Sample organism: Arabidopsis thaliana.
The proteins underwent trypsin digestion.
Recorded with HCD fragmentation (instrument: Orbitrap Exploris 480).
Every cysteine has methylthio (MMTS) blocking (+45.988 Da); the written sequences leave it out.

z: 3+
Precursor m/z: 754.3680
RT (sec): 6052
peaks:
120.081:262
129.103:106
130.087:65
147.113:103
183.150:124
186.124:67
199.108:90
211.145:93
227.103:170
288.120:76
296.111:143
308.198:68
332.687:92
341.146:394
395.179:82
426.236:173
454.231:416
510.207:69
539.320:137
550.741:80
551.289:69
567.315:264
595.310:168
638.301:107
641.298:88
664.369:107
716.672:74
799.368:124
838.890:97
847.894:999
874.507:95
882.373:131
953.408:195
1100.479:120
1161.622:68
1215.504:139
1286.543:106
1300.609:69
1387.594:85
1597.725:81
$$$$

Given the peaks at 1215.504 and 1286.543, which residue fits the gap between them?
Spacing 71.039 -> alanine (A), residue mass 71.037.

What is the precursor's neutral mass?
That works out to 2260.082 Da: (m/z − 1.00728) × 3.

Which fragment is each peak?
120.08 imm F; 129.10 y1-18; 130.09 y1-17; 147.11 y1; 183.15 a2; 199.11 internal PE-28; 211.15 b2; 227.10 internal PE; 288.12 internal TAD; 296.11 y2; 308.20 internal LPP; 341.15 internal PEN; 395.18 y3; 426.24 a4; 454.23 b4; 510.21 y4; 539.32 a5; 550.74 y9(2+); 567.32 b5; 595.31 internal PPLTAD; 638.30 y5; 664.37 b6; 716.67 y19(3+); 799.37 y14(2+); 838.89 y15-18(2+); 847.89 y15(2+); 874.51 b8; 882.37 y7; 953.41 y8; 1100.48 y9; 1161.62 b11; 1215.50 y10; 1286.54 y11; 1387.59 y12; 1597.73 y14

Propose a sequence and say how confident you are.
#1 IPENLPPLTADFAEDKDVCK - firm